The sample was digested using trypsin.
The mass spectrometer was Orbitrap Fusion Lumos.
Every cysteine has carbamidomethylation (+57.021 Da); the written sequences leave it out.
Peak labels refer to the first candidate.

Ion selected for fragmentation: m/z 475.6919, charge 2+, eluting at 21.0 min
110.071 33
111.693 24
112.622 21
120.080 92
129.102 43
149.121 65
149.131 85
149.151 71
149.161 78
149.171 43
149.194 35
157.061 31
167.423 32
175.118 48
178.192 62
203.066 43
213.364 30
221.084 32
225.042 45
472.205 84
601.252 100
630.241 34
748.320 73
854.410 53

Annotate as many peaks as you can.
601.25 (y4), 120.08 (immonium F), 472.21 (y3), 748.32 (y5), 175.12 (y1), 203.07 (b2), 110.07 (immonium H)

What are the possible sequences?
SDFECHR
How sure: 98%

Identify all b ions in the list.
b2.

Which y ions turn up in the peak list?
y1, y3, y4 and y5.

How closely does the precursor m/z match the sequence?
The computed m/z is 475.6929; the error is therefore -2.1 ppm.